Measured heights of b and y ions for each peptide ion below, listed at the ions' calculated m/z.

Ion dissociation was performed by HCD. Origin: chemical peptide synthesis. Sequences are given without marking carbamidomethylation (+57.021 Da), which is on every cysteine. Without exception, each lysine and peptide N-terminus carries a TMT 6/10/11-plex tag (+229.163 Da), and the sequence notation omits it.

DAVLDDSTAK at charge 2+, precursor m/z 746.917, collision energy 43
[345.197,1000] b1 / [376.276,360] y1 / [416.234,960] b2 / [447.313,200] y2 / [515.303,500] b3 / [548.361,80] y3
[628.387,110] b4 / [635.393,200] y4 / [743.414,160] b5 / [750.419,100] y5 / [858.441,150] b6 / [865.446,50] y6
[945.473,30] b7 / [978.531,40] y7 / [1046.520,20] b8

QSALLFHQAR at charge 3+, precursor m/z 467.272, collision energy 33
[120.081,390] Imm-F / [175.119,170] y1 / [246.156,100] y2 / [256.140,460] y4++ / [329.675,210] y5++ / [358.229,80] b1
[374.215,430] y3 / [386.217,100] y6++ / [442.759,40] y7++ / [445.261,220] b2 / [511.274,790] y4 / [513.800,40] b7++
[516.298,860] b3 / [577.830,50] b8++ / [613.348,20] b9++ / [629.382,1000] b4 / [658.342,670] y5 / [742.466,440] b5
[771.426,220] y6 / [884.510,30] y7 / [889.534,100] b6 / [1042.579,10] y9

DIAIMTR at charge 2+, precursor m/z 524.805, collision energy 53
[175.119,500] y1 / [276.167,90] y2 / [345.197,1000] b1 / [407.207,50] y3 / [458.281,740] b2 / [520.291,40] y4
[529.318,900] b3 / [591.328,40] y5 / [642.402,100] b4 / [704.412,110] y6

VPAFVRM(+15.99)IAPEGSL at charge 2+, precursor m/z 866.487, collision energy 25
[329.239,1000] b1 / [502.251,190] y5 / [573.288,40] y6 / [580.347,20] b8++ / [615.865,50] b9++ / [644.397,20] b4
[664.392,10] b10++ / [702.371,40] y13++ / [728.913,140] b11++ / [743.465,10] b5 / [757.424,30] b12++ / [800.940,80] b13++
[1230.723,40] b9 / [1403.735,250] y13

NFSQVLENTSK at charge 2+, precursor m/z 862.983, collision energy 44
[344.213,730] b1 / [376.276,370] y1 / [491.282,340] b2 / [564.355,230] y3 / [578.314,400] b3 / [678.398,450] y4
[706.372,1000] b4 / [805.441,600] b5 / [807.441,250] y5 / [918.525,180] b6 / [920.525,340] y6 / [1019.593,160] y7
[1047.567,230] b7

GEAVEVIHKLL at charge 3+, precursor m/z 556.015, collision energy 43
[245.186,20] y2 / [287.192,30] b1 / [370.255,160] y4++ / [416.234,160] b2 / [426.797,10] y5++ / [487.271,450] b3
[532.801,30] b8++ / [586.340,450] b4 / [590.387,40] y8++ / [602.444,350] y3 / [715.382,1000] b5 / [739.503,240] y4
[814.451,390] b6 / [852.587,50] y5 / [927.535,120] b7 / [951.655,10] y6